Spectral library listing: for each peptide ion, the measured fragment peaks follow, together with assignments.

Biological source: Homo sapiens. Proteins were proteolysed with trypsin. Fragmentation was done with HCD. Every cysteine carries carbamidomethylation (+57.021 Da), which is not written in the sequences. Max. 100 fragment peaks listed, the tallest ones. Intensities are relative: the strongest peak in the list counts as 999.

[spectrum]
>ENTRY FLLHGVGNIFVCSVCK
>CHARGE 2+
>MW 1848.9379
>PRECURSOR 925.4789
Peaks
578.309[999];1339.646[200] y12;307.143[132] y2;1183.565[125] y10;560.300[96];738.860[96] y13^2;899.408[88] y7;653.275[84] y5
562.316[75];1098.605[74] b10;882.453[72];1476.718[66] y13;667.394[65] b6;261.159[64] b2;752.342[62] y6;511.302[57] b4
1197.669[56] b11;951.540[50] b9;1282.620[47] y11;233.165[44] a2;483.306[44] a4;493.243[43] y4;568.323[42] b5;838.457[42] b8
251.149[38] int(LH);605.824[35];1052.541[35];1099.594[33];223.155[22] int(LH-CO);908.433[21];1012.487[21] y8;292.225[20]
563.313[20];1126.539[20] y9;486.293[19];1002.497[18];129.102[17] y1-H2O;639.401[17] a6;406.212[16] y3;534.281[16]
668.387[16];916.462[16] precursor-H2O^2;795.409[15] y14^2;175.119[15];1589.781[14] y14;677.370[13];907.451[12];195.088[12] int(HG)
491.233[12];288.201[11];434.169[10];547.256[10];417.819[10]
ID confidence: 0.99

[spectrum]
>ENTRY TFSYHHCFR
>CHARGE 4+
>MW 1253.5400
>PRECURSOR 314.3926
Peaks
120.081[999] imm(F);503.720[400] y7^2;378.672[388] y5^2;619.277[388] y4;482.219[308] y3;110.072[269] imm(H);310.142[129] y4^2;460.204[122] y6^2
223.108[120];136.076[84] imm(Y);301.129[80] int(YH);175.119[73] y1;335.150[73];207.113[68] int(FS-CO);388.162[65] int(SYH);221.128[60] a2
756.336[57] y5;103.055[56];322.188[54] y2;416.262[53];370.152[49] int(SYH-H2O);385.171[48] y8^3;210.512[43];203.118[39]
162.091[35];267.149[30];508.713[30];529.348[27];239.939[25];275.125[24] int(HH);442.685[24];185.165[24]
235.107[22] int(FS);432.205[22];494.714[21] y7-H2O^2;284.103[20];465.192[20] y3-NH3;531.271[19];241.613[18] y3^2;307.137[17] y6^3
497.227[17];258.099[17];273.135[16] int(YH-CO);525.221[16] int(SYHH);602.251[15] y4-NH3;166.061[15];133.043[14] imm(C(cam));393.831[14]
361.154[14];233.092[14];291.626[14];401.288[14];247.130[13] int(HH-CO);477.197[12];138.066[12];146.060[12]
258.252[11];257.950[11];169.134[11];438.188[11] int(YHH);186.092[10];330.147[10]
ID confidence: 0.99